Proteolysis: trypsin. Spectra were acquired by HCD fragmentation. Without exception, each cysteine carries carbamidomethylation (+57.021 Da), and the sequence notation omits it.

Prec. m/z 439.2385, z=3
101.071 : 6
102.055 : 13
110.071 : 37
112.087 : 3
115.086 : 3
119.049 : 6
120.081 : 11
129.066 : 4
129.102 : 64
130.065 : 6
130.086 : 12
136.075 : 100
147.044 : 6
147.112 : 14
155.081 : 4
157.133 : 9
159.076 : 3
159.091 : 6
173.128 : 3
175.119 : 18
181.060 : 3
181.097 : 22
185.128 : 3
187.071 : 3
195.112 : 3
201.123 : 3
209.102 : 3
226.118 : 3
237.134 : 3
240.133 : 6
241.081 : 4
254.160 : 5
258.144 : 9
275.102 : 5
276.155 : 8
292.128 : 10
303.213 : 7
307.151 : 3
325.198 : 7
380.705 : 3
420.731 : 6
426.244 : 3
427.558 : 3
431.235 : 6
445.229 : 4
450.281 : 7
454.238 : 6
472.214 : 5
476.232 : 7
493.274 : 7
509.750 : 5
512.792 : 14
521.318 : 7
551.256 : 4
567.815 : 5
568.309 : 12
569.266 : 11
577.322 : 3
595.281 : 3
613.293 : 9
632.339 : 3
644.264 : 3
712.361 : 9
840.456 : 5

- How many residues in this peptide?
  11 amino acid residues.

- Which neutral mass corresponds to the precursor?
  From (m/z − 1.00728) × 3 we get 1314.694 Da.

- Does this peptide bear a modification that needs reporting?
  No modifications to list.

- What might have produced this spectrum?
  YQALKVHAEEK
Estimated confidence: 99%

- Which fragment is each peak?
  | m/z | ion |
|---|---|
| 147.112 | y1 |
| 276.155 | y2 |
| 476.232 | y4 |
| 613.293 | y5 |
| 307.151 | y5(2+) |
| 712.361 | y6 |
| 420.731 | y7(2+) |
| 512.792 | y9(2+) |
| 292.128 | b2 |
| 129.102 | y1-H2O |
| 130.086 | y1-NH3 |
| 258.144 | y2-H2O |
| 595.281 | y5-H2O |
| 567.815 | y10-H2O(2+) |
| 568.309 | y10-NH3(2+) |
| 275.102 | b2-NH3 |
| 157.133 | internal AL-CO |
| 185.128 | internal AL |
| 209.102 | internal HA |
| 237.134 | internal VH |
| 101.071 | imm Q |
| 102.055 | imm E |
| 110.071 | imm H |
| 136.075 | imm Y |

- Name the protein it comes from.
  Transforming acidic coiled-coil-containing protein 2 (TACC2, O95359), residues 2874 to 2884.

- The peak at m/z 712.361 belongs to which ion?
  The peak at m/z 712.361 is assigned to y6, which represents the last 6 residues (VHAEEK), charge 1+.

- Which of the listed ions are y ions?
  y1, y2, y4, y5, y6, y7 and y9.